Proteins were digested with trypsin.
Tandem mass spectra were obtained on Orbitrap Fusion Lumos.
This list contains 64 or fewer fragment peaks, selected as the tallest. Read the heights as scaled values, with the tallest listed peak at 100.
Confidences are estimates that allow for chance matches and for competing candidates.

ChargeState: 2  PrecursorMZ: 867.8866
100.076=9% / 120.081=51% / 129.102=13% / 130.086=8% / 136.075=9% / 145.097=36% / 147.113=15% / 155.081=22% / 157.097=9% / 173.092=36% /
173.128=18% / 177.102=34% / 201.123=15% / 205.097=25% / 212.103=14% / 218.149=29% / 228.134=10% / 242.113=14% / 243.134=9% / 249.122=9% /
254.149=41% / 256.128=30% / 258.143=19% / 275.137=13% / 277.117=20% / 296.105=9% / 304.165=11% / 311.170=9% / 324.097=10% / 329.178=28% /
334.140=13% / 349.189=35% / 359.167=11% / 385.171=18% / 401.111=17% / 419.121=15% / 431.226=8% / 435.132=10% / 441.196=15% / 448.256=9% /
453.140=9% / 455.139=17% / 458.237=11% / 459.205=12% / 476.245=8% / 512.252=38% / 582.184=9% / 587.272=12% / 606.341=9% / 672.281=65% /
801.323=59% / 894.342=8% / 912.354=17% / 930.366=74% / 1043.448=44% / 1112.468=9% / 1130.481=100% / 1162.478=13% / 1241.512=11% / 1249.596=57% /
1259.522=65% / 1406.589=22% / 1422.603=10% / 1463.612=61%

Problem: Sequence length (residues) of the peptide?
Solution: Length: 15 residues.

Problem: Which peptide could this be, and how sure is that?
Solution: {"ATVGFESLEEC(cam)YMAK": "99%"}

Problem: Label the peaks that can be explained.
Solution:
ion	m/z
immonium F	120.081
y1-H2O	129.102
y1-NH3	130.086
immonium Y	136.075
a2	145.097
y1	147.113
b2-H2O	155.081
int. VG	157.097
b2	173.092
int. GF-CO	177.102
y2-NH3	201.123
int. GF	205.097
y2	218.149
int. LE	243.134
int. FE-CO	249.122
b3-H2O	254.149
int. TVG	258.143
int. FE	277.117
int. C(cam)Y-CO	296.105
int. VGF	304.165
b4-H2O	311.170
int. C(cam)Y	324.097
b4	329.178
int. GFE	334.140
y3	349.189
int. EEC(cam)-H2O	401.111
int. EEC(cam)	419.121
int. EC(cam)Y-H2O	435.132
a5	448.256
int. EC(cam)Y	453.140
int. C(cam)YM	455.139
b5-H2O	458.237
int. ESLE	459.205
b5	476.245
y4	512.252
int. EEC(cam)Y	582.184
y5	672.281
y6	801.323
y7-H2O	912.354
y7	930.366
y8	1043.448
y9-H2O	1112.468
y9	1130.481
y10-H2O	1241.512
y10	1259.522
y11	1406.589
y12	1463.612

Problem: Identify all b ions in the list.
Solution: b2, b4 and b5.

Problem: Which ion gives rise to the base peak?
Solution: That peak, m/z 1130.481, is y9: the last 9 residues (SLEECYMAK), charge 1+.

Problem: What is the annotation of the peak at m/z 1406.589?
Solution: The peak at m/z 1406.589 comes from y11, that is, the last 11 residues (FESLEECYMAK), charge 1+.

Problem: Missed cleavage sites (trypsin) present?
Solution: None present.